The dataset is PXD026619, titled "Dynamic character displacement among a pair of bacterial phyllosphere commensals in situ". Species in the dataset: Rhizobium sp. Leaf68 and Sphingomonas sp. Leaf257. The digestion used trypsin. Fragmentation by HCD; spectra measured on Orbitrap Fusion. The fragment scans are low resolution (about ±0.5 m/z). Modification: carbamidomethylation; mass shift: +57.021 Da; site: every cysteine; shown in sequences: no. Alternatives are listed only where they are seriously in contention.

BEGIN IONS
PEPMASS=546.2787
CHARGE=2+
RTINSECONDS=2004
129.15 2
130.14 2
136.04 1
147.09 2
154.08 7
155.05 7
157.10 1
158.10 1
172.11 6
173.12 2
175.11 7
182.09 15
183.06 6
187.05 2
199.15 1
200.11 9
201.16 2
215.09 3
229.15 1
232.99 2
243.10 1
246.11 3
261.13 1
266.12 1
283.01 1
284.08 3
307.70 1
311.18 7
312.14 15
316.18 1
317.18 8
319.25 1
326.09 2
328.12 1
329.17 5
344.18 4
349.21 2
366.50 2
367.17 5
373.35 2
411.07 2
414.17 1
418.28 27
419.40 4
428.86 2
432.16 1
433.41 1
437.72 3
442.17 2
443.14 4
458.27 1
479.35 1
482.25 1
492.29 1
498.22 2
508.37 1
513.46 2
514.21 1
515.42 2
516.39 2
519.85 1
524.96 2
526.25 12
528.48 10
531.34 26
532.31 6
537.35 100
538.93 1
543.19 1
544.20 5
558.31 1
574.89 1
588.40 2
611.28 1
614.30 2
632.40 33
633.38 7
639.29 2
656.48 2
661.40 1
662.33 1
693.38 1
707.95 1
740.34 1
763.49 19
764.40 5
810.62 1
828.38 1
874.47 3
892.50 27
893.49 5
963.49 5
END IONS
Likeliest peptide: QAEMTLTAAR (confident, 99%)
Mods: none
Chemical formula: C44H78N14O16S
Share of listed intensity explained: 71%
Measured neutral mass: 1090.543 Da
Order not shown by the fragments: none
Peak identities: 175.11 = y1, 246.11 = y2, 317.18 = y3, 418.28 = y4, 531.34 = y5, 632.40 = y6, 763.49 = y7, 892.50 = y8, 963.49 = y9, 200.11 = b2, 329.17 = b3, 874.47 = y8-H2O, 182.09 = b2-H2O, 311.18 = b3-H2O, 312.14 = b3-NH3, 442.17 = b4-H2O, 443.14 = b4-NH3, 544.20 = b5-NH3, 172.11 = a2, 537.35 = prec-H2O^2, 419.40 = y4 iso1, 532.31 = y5 iso1, 633.38 = y6 iso1, 764.40 = y7 iso1, 893.49 = y8 iso1